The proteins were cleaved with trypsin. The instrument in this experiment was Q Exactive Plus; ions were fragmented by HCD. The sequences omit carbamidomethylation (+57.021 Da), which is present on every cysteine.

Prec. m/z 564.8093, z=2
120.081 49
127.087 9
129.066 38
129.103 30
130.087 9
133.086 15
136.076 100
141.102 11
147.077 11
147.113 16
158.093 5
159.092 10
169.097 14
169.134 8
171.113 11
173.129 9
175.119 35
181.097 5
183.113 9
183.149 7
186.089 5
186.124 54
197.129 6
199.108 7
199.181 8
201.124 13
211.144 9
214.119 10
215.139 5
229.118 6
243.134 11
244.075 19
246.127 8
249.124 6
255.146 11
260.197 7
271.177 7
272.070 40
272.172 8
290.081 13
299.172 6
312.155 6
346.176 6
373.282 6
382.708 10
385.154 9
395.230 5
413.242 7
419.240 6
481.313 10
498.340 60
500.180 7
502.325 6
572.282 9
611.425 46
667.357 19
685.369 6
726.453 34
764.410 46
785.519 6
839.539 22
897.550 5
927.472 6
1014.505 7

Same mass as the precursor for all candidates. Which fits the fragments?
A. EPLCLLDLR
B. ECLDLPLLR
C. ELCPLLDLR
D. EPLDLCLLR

B, i.e. ECLDLPLLR. b and y ions matched in the spectrum: 1 for A, 6 for B, 3 for C and 1 for D.

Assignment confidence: 99%
Peak labels:
- 498.340: y4+
- 611.425: y5+
- 272.070: b2-H2O+
- 175.119: y1+
- 726.453: y6+
- 839.539: y7+
- 290.081: b2+
- 481.313: y4-NH3+
- 385.154: b3-H2O+
- 500.180: b4-H2O+
- 271.177: y2-NH3+
- 158.093: y1-NH3+